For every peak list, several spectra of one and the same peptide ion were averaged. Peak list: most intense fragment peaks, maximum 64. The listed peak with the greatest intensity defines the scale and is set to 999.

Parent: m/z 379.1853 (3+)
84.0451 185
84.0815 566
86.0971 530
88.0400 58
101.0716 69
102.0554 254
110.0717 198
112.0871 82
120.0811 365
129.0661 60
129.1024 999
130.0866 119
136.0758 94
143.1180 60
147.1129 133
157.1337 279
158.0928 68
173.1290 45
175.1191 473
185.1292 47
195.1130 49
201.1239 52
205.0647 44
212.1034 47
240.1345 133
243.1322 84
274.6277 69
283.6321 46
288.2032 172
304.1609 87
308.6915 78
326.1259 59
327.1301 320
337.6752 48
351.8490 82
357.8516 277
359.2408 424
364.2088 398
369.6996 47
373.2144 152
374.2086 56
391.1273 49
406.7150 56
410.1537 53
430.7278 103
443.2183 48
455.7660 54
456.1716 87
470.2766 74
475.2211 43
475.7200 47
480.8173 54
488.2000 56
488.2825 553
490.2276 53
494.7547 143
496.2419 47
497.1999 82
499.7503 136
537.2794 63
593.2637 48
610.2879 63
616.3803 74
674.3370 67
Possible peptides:
#1 M(+15.99)GADEKEAIR - high, 99%
Modified residues: oxidation on M1 | Formula: C45H78N14O18S | Calculated mass: 1134.5339 Da | Matched intensity: 55% | Protein: Cytoplasmic alpha-amylase (amyA, P26612) | Organism: Escherichia coli | Order not fixed by the main ion series: none
What each peak is:
ion	m/z
y1	175.1191
y2	288.2032
y3	359.2408
y4	488.2825
y5	616.3803
y5^2+	308.6915
y6^2+	373.2144
y7^2+	430.7278
y9^2+	494.7547
b2	205.0647
b4	391.1273
y1-17	158.0928
y4-18	470.2766
y6-18^2+	364.2088
b3-64	212.1034
b4-64	327.1301
b5-64	456.1716
precursor-64^3+	357.8516
immonium E-18	84.0451
immonium K-17	84.0815
immonium L/I	86.0971
immonium D	88.0400
immonium E	102.0554
immonium R-17	112.0871

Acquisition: The sample derives from Escherichia coli. The peptide ions were fragmented by HCD.